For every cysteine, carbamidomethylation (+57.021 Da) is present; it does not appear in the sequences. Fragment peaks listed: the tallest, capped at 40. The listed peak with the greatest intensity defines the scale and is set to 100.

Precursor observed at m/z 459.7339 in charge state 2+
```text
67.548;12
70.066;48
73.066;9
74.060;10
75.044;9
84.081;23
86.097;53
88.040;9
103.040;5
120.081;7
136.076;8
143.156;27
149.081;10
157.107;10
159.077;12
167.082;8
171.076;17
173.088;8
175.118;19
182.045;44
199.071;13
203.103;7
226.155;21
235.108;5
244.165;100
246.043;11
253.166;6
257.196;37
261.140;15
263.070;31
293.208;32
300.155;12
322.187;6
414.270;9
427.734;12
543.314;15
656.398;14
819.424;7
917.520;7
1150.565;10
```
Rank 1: DM(+15.99)IEGLPK
Chance of being right: 0.99
Modified residues: oxidation on M2; Calculated monoisotopic mass: 917.4528 Da; Error: +0.5 ppm; Share of listed intensity explained: 50%; Cleavages seen: 4 of 7; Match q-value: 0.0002
What each peak is: {"244.165": "y_2", "414.270": "y_4", "543.314": "y_5", "656.398": "y_6", "263.070": "b_2", "226.155": "y_2-H2O", "199.071": "b_2-CH4SO", "88.040": "a_1", "427.734": "parent-CH4SO²⁺", "300.155": "internal IEG", "70.066": "immonium P", "84.081": "immonium K-NH3", "86.097": "immonium L/I"}

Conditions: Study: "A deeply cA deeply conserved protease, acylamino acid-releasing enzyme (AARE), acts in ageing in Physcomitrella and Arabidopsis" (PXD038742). Sample details: organism: Physcomitrella patens. Peptides were generated by digestion with trypsin. Analysis was carried out on Q Exactive.